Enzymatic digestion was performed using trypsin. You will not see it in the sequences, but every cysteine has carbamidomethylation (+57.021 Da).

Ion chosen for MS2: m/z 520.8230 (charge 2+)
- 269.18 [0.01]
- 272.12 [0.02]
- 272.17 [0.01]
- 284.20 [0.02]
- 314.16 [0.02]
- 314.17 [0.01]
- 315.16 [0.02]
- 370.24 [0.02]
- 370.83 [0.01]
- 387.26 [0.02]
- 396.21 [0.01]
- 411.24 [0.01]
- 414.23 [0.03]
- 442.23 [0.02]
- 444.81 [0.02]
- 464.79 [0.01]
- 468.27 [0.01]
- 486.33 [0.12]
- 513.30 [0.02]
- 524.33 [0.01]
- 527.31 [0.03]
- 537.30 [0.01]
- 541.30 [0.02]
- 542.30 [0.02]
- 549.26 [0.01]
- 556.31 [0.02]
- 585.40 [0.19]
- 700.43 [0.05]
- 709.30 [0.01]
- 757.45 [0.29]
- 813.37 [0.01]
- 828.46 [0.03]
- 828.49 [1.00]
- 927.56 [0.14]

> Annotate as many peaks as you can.
y_3 +VIR 387.26; y_4 +V 486.33; y_5 +V 585.40; y_6 +D 700.43; y_7 +G 757.45; y_8 +A 828.49; y_9 +V 927.56; b_3 +IVA 284.20; y_3-17 370.24; b_6-18 537.30; int. GDV 272.12; int. DVV 314.17

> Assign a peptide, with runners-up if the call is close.
IVAGDVVVIR
Match probability: 99%
Other contenders: none close

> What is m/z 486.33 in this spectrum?
Assignment for m/z 486.33: y_4, i.e. the last 4 residues (VVIR), charge 1+.